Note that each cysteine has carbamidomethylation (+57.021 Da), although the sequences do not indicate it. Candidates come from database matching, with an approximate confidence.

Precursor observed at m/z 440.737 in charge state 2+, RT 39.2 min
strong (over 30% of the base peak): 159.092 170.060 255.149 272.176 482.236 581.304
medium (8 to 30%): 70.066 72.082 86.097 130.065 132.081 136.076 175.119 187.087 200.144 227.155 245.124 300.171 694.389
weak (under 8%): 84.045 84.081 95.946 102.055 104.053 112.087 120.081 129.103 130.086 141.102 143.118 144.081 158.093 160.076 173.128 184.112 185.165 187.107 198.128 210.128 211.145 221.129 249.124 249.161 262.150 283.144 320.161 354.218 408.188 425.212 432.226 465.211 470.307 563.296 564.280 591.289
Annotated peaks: 72.082 V immonium | 86.097 L/I immonium | 112.087 R-NH3 immonium | 136.076 Y immonium | 158.093 y1-NH3 | 159.092 W immonium | 175.119 y1 | 245.124 y2-NH3 | 262.150 y2 | 272.176 a2 | 300.171 b2 | 320.161 int(VGY) | 408.188 y3-NH3 | 425.212 y3 | 432.226 parent-NH3^2 | 465.211 y4-NH3 | 482.236 y4 | 563.296 y5-H2O | 564.280 y5-NH3 | 581.304 y5 | 694.389 y6
Sequence: WIVGYSR
Chance of being right: 99%
PTMs: none | Molecular formula: C42H61N11O10 | Monoisotopic mass: 879.4603 Da | Explained intensity: 62% | Bonds covered: 6 of 6 | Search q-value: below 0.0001 | Order taken from the database: none

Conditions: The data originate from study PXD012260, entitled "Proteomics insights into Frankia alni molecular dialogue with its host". Source species: Frankia alni ACN14a. Sample conditions: strain: ACN14a. The proteins underwent trypsin digestion. Instrument | Q Exactive.